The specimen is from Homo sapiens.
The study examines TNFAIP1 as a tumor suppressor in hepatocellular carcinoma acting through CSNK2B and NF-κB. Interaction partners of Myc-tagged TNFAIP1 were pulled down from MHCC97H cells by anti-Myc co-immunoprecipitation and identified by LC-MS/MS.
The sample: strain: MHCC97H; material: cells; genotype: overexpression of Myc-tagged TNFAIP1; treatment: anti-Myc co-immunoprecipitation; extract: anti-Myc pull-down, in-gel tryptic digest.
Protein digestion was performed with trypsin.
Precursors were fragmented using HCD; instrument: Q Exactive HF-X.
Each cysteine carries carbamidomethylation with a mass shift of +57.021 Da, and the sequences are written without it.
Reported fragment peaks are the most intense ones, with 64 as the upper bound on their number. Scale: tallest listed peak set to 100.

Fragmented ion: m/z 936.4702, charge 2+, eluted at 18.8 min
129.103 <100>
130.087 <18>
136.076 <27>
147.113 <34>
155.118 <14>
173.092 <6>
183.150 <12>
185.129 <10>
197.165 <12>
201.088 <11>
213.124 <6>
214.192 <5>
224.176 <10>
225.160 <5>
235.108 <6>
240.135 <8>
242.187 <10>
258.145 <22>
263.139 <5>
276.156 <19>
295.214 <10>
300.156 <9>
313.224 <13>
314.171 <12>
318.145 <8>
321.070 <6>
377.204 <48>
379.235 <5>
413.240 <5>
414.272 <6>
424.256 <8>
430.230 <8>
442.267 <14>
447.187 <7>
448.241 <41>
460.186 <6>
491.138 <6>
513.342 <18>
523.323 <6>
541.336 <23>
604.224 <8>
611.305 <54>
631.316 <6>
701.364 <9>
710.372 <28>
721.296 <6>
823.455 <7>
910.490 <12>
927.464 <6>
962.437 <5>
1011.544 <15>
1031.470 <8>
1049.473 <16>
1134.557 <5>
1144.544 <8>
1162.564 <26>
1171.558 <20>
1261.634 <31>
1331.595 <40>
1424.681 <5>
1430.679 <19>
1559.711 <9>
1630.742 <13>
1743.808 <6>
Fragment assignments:
mz,ion
129.103,y1-H2O
611.305,y5
377.204,y3
448.241,y4
1331.595,y11
147.113,y1
1261.634,b11
710.372,y6
136.076,imm. Y
1162.564,b10
541.336,b5
258.145,y2-H2O
1171.558,y10
276.156,y2
1430.679,y12
130.087,y1-NH3
513.342,a5
1049.473,b9
1011.544,y9
442.267,b4
1630.742,y14
313.224,b3
910.490,y8
314.171,IAE internal
201.088,AE internal
242.187,b2
295.214,b3-H2O
224.176,b2-H2O
185.129,IA internal
300.156,AEV internal
1559.711,y13
701.364,b6
1031.470,b9-H2O
430.230,y4-H2O
424.256,b4-H2O
1144.544,b10-H2O
823.455,y7
927.464,prec-H2O 2+
460.186,AEVC internal
414.272,a4
523.323,b5-H2O
321.070,CC internal
235.108,YA internal
631.316,b11 2+
173.092,AT internal
225.160,b2-NH3
1424.681,b12
962.437,b8
263.139,VY internal
413.240,IAEV internal
214.192,a2
Assignment: KIAEVCCTSIVYATEK, low / KLAEVCCTSIVYATEK, low
Mass alone cannot separate the I and L versions.
Measured neutral mass: 1870.926 Da